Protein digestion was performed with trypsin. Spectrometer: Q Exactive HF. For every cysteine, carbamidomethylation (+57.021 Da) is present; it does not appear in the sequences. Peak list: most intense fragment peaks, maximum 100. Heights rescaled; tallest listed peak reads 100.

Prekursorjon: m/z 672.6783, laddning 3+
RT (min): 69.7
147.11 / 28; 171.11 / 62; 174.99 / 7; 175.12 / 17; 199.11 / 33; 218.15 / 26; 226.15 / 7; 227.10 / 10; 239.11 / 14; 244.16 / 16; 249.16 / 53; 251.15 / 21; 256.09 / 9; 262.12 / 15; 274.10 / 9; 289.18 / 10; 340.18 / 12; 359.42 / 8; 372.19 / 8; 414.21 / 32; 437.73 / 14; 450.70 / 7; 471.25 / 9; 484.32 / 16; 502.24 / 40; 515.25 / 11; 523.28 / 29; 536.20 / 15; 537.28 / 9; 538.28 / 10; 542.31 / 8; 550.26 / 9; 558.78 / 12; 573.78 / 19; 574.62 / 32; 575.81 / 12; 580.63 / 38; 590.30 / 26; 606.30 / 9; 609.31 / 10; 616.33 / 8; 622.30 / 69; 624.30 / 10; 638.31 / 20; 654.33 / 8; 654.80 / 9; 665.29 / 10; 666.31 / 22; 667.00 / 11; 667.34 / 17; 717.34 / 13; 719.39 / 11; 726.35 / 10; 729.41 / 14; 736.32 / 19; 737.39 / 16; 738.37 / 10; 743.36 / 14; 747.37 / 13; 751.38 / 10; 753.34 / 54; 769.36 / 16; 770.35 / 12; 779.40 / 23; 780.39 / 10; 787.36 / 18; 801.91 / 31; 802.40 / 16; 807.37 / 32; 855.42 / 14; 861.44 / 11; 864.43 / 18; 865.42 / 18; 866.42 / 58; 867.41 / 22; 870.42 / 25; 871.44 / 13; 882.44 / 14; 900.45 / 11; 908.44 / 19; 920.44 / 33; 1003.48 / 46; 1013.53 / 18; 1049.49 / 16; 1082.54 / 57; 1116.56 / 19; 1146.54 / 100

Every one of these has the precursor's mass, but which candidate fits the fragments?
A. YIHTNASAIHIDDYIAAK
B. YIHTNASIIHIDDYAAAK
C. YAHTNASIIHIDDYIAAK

Candidate B.

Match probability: 99%
What each peak is:
y1	147.11
y2	218.15
a2	249.16
y3	289.18
b3	414.21
y9++	502.24
b4	515.25
y5	523.28
y10++	558.78
b10++	575.81
y16+++	580.63
y6	638.31
precursor-NH3+++	667.00
precursor-NH3+++ isotope	667.34
y7-NH3	736.32
b13-H2O++	738.37
b13++	747.37
y14++	751.38
y7	753.34
b7-H2O	769.36
b7-NH3	770.35
y15++	801.91
b15-H2O++	855.42
y16-H2O++	861.44
b15++	864.43
y8	866.42
y16++	870.42
b8-H2O	882.44
b8	900.45
y9	1003.48
b9	1013.53
y10	1116.56
Likely interfering peptide: TPPELAADIM[Oxidation]DR (2+, m/z 672.83): y1 175.12, b2 199.11, b5 538.28, y4 550.26, y5 665.29, y7 807.37, y8 920.44, y9 1049.49, y10 1146.54